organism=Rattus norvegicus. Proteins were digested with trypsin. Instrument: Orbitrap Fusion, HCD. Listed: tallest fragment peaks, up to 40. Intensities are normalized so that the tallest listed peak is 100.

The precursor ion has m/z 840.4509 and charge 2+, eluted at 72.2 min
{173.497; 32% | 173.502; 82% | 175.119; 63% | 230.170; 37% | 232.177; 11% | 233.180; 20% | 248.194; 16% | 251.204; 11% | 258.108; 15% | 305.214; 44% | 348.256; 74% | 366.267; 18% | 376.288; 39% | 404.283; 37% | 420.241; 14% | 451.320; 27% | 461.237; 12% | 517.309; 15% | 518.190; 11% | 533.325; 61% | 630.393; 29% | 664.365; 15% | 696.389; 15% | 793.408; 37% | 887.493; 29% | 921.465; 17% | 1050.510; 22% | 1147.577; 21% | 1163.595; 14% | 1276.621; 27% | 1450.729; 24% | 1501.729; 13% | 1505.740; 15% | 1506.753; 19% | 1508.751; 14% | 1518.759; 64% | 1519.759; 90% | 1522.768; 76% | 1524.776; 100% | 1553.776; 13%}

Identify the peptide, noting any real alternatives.
(tmtpro)-VEMEQELQTLR (confidence 99%)

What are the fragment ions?
y1 175.119; intact tag 305.214; a1 376.288; b1 404.283; y4 517.309; int. EMEQ 518.190; b2 533.325; y5 630.393; b3 664.365; b4 793.408; y7 887.493; b5 921.465; b6 1050.510; y9 1147.577; b7 1163.595; y10 1276.621